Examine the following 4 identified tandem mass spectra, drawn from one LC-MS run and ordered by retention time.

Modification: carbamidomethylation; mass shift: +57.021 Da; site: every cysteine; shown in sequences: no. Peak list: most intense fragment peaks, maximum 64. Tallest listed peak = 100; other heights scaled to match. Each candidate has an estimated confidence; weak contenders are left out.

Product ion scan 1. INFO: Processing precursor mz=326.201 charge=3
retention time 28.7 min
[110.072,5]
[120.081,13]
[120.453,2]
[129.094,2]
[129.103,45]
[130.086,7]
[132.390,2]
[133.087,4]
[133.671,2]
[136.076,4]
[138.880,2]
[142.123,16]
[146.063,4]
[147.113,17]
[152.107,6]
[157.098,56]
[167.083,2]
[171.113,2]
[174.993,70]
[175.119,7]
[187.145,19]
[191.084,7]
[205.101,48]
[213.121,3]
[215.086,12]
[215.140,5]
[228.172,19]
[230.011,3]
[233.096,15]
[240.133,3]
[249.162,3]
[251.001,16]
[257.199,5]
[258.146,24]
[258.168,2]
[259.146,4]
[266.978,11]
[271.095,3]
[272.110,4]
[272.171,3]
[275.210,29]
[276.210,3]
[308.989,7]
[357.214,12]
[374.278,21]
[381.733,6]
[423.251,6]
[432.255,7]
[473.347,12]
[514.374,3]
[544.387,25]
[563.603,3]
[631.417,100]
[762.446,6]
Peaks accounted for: 631.417 -> y(6) | 129.103 -> y(1)-H2O | 275.210 -> y(2) | 544.387 -> y(5) | 258.146 -> internal-SAV | 374.278 -> y(3) | 187.145 -> a(2) | 147.113 -> y(1) | 473.347 -> y(4) | 357.214 -> internal-SAVV | 130.086 -> y(1)-NH3 | 432.255 -> y(8)++ | 381.733 -> y(7)++ | 423.251 -> y(8)-H2O++ | 215.140 -> b(2) | 257.199 -> y(2)-H2O
Proposed peptides: {"LTMSAVVKK": "very strong, 99%"}
Molecular formula: C43H81N11O12S | Bonds covered: 8 of 8 | From protein: DNA-directed RNA polymerase III subunit RPC3 (POLR3C, Q9BUI4) | Protein positions: 116-124 | Measured neutral mass: 975.581 Da

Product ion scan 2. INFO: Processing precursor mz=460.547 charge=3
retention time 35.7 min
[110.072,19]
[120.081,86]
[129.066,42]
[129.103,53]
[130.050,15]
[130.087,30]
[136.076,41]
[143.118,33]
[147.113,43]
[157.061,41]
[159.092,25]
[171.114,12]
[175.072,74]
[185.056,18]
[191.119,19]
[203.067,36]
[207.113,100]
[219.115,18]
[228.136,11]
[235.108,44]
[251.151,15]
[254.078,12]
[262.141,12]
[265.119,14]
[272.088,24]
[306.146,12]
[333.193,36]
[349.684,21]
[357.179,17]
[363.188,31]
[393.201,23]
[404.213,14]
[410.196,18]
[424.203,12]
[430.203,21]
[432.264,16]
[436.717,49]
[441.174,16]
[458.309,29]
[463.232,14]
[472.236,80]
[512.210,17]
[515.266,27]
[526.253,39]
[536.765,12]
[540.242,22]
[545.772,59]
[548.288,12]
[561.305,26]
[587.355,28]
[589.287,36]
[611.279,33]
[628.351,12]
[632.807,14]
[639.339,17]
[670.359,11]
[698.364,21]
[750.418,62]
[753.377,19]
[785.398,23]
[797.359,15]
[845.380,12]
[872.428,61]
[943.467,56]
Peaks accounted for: 207.113 -> internal-SF-CO | 120.081 -> Imm-F | 472.236 -> y(8)++ | 175.072 -> a(2) | 872.428 -> y(7) | 545.772 -> y(9)++ | 943.467 -> y(8) | 129.103 -> y(1)-H2O | 436.717 -> y(7)++ | 235.108 -> internal-SF | 147.113 -> y(1) | 203.067 -> b(2) | 589.287 -> y(10)++ | 333.193 -> y(2) | 130.087 -> y(1)-NH3 | 561.305 -> y(4) | 159.092 -> Imm-W | 272.088 -> b(3)-H2O | 785.398 -> y(6) | 393.201 -> y(6)++ | 698.364 -> y(5) | 349.684 -> y(5)++ | 110.072 -> Imm-H | 191.119 -> internal-FA-CO | 185.056 -> b(2)-H2O | 219.115 -> internal-FA | 432.264 -> y(3) | 441.174 -> internal-SSHE | 463.232 -> y(8)-H2O++ | 632.807 -> y(11)++ | 306.146 -> internal-SFA | 536.765 -> y(9)-H2O++
Proposed peptides: {"N(deam)SSFASSHEVWK": "very strong, 99%"}
Molecular formula: C61H86N16O21 | Bonds covered: 11 of 11 | From protein: DNA-directed RNA polymerase III subunit RPC6 (POLR3F, Q9H1D9) | Protein positions: 207-218 | Measured neutral mass: 1378.619 Da

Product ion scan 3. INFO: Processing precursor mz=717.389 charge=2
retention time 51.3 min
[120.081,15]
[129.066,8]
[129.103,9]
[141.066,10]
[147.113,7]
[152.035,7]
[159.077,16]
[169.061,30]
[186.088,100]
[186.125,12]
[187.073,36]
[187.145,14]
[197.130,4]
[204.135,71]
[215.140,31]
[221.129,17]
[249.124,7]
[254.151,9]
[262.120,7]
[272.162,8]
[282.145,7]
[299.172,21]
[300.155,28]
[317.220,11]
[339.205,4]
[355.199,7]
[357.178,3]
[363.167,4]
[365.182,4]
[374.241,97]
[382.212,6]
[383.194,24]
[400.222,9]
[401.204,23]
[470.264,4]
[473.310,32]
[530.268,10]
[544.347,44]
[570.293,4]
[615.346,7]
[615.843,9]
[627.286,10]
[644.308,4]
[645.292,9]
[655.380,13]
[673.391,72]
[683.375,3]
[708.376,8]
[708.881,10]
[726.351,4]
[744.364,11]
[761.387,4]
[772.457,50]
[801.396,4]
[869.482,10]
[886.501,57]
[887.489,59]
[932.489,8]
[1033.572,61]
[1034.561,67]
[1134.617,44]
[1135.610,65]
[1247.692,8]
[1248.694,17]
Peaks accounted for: 374.241 -> y(4) | 673.391 -> y(7) | 204.135 -> y(2) | 1033.572 -> y(10) | 886.501 -> y(9) | 772.457 -> y(8) | 1134.617 -> y(11) | 544.347 -> y(6) | 187.073 -> b(2) | 473.310 -> y(5) | 215.140 -> internal-LT | 169.061 -> b(2)-H2O | 300.155 -> b(3) | 383.194 -> b(4)-H2O | 401.204 -> b(4) | 221.129 -> internal-TF-CO | 159.077 -> a(2) | 120.081 -> Imm-F | 187.145 -> internal-LT-CO | 655.380 -> y(7)-H2O | 186.125 -> y(2)-H2O | 317.220 -> y(3) | 744.364 -> b(7)-NH3 | 530.268 -> b(5)-H2O | 869.482 -> y(9)-NH3 | 708.881 -> parent-NH3++ | 645.292 -> b(6)-NH3 | 129.103 -> y(1)-H2O | 615.843 -> y(12)-NH3++ | 272.162 -> a(3) | 708.376 -> parent-H2O++ | 1247.692 -> y(12) | 249.124 -> internal-TF | 262.120 -> internal-FN | 282.145 -> b(3)-H2O | 615.346 -> y(12)-H2O++ | 147.113 -> y(1) | 197.130 -> internal-LT-H2O | 761.387 -> b(7) | 363.167 -> internal-TFN | 644.308 -> b(6)-H2O | 357.178 -> internal-EAVG
Proposed peptides: {"GQ(deam)LTFNVEAVGIGK": "strong, 85%", "GQLTFN(deam)VEAVGIGK": "very weak, 10%"}
Molecular formula: C64H104N16O21 | Bonds covered: 12 of 13 | From protein: DNA-directed RNA polymerase III subunit RPC7-like (POLR3GL, Q9BT43) | Protein positions: 13-26 | Measured neutral mass: 1432.763 Da

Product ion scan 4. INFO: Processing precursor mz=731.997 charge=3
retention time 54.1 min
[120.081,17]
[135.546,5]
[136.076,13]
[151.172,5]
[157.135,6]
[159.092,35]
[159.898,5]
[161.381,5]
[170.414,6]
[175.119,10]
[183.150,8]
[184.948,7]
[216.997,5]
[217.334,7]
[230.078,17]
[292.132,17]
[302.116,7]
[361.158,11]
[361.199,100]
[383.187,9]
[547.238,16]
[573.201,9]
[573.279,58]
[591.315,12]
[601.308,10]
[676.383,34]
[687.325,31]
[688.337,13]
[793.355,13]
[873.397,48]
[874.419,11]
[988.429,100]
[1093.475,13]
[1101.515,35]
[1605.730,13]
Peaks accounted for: 361.199 -> y(2) | 988.429 -> y(7) | 573.279 -> y(4) | 873.397 -> y(6) | 159.092 -> Imm-W | 1101.515 -> y(8) | 687.325 -> y(5) | 292.132 -> b(2) | 230.078 -> internal-DN | 793.355 -> b(7) | 136.076 -> Imm-Y | 1093.475 -> b(10) | 175.119 -> y(1) | 302.116 -> internal-DW
Proposed peptides: {"YQM(ox)SGPIDNAIDWNPDWR": "very strong, 99%"}
Molecular formula: C97H136N26O31S | Bonds covered: 9 of 17 | From protein: DNA-directed RNA polymerase III subunit RPC7-like (POLR3GL, Q9BT43) | Protein positions: 94-111 | Measured neutral mass: 2192.969 Da

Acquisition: Source species: Homo sapiens. The peptides come from proteins digested with trypsin. Peptides were fragmented with HCD.